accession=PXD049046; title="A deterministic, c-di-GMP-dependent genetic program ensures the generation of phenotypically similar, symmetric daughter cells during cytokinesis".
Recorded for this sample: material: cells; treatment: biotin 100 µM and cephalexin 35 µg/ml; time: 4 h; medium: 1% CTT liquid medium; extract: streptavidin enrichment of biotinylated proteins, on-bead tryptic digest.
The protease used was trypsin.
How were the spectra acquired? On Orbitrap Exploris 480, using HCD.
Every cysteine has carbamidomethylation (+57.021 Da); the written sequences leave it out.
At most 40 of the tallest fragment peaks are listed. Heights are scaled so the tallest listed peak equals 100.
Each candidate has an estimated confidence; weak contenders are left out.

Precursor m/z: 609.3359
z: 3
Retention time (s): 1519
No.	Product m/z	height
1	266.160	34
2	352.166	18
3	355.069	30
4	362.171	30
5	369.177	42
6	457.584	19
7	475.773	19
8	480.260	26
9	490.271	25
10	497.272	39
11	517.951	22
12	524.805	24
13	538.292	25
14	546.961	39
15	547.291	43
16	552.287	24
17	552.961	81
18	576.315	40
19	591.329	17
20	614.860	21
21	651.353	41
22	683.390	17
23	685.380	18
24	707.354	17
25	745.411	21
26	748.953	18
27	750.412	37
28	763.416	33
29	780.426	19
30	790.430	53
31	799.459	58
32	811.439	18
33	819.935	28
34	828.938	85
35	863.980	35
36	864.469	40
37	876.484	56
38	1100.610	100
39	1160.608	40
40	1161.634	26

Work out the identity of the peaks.
ion	m/z
y4	552.287
y5 +V	651.353
y6 +V	750.412
y10	1100.610
y11++ +K	614.860
y12++ +H	683.390
y14++ +DV	790.430
y15++ +F	863.980
y15+++	576.315
b3 +VFD	362.171
b9-H2O++	480.260
int. DVH	352.166

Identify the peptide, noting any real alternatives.
VFDVHKPGPVVVETFR
Reliability: 99%